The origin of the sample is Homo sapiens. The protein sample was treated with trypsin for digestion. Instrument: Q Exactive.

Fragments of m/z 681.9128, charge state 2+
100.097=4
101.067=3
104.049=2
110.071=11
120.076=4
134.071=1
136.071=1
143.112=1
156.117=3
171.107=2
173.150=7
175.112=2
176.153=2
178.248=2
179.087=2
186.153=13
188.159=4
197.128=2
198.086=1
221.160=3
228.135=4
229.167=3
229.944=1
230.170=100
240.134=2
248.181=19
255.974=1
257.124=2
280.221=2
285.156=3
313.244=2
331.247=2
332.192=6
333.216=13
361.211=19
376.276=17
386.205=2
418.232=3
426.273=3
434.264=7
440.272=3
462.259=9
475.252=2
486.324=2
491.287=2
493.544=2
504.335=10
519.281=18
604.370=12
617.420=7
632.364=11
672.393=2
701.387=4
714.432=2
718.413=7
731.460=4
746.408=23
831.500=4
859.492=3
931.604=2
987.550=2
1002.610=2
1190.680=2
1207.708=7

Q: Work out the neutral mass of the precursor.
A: That works out to 1361.811 Da: (m/z − 1.00728) × 2.

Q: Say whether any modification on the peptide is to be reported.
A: Yes; a TMT 6/10/11-plex tag on the N-terminus and a TMT 6/10/11-plex tag on K8.

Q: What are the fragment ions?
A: y1 = 376.28 | y2 = 504.34 | y3 = 617.42 | y4 = 731.46 | y7 = 1002.61 | b1 = 361.21 | b2 = 462.26 | b3 = 519.28 | b4 = 632.36 | b5 = 746.41 | b6 = 859.49 | b7 = 987.55 | y2-H2O = 486.32 | y4-NH3 = 714.43 | a1 = 333.22 | a2 = 434.26 | a3 = 491.29 | a4 = 604.37 | a5 = 718.41 | a6 = 831.50 | int(GLN) = 285.16 | int(TGLN) = 386.21 | intact tag = 230.17

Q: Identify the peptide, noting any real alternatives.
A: (tmt)-MTGLNLQK(tmt), 0.99

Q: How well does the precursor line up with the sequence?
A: The error is +0.3 ppm, given a calculated m/z of 681.9126.

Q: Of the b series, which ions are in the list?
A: b1, b2, b3, b4, b5, b6 and b7.

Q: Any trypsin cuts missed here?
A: Zero.

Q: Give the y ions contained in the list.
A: y1, y2, y3, y4 and y7.